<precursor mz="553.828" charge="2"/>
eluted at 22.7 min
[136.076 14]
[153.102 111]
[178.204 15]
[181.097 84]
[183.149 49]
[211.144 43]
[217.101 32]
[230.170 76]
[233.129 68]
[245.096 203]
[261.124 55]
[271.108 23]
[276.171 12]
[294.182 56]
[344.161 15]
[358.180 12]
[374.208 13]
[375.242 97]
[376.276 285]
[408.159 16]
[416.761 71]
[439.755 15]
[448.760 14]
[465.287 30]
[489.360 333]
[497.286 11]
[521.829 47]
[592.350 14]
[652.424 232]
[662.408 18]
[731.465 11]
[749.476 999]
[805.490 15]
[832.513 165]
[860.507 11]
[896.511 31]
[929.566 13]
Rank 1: LPM(ox)PYLK(tmt)
Confidence in the match: secure
Mods: oxidation on M3 and a TMT 6/10/11-plex tag on K7
Molecular formula: C50[13C]4H88N9[15N]O12S
Bond coverage: 6 of 6
Neutral mass: 1105.641 Da
Matched peaks: [(136.08, "Imm-Y"), (183.15, "a_2"), (211.14, "b_2"), (217.10, "internal PM(ox)-CO"), (230.17, "tag ion"), (233.13, "internal PY-CO"), (245.10, "internal PM(ox)"), (261.12, "internal PY"), (294.18, "b_3-CH4SO"), (358.18, "b_3"), (374.21, "internal PYL"), (375.24, "y_4²⁺"), (376.28, "y_1"), (408.16, "internal M(ox)PY"), (416.76, "y_5-CH4SO²⁺"), (448.76, "y_5²⁺"), (465.29, "y_6-CH4SO²⁺"), (489.36, "y_2"), (497.29, "y_6²⁺"), (521.83, "precursor-CH4SO²⁺"), (652.42, "y_3"), (731.47, "y_4-H2O"), (749.48, "y_4"), (832.51, "y_5-CH4SO"), (896.51, "y_5"), (929.57, "y_6-CH4SO")]

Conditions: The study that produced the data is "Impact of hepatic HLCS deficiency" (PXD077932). Sample from Mus musculus. Recorded for this sample: run type: fraction series; material: liver; genotype: Hlcs floxed; time: 24 h fasted; tmt mix: eGFP-injected control and iCre-injected Hlcs liver knockout; fraction: 1. Cleavage enzyme: trypsin. Mass spectrometer: Orbitrap Fusion Lumos. Fragmentation method: HCD.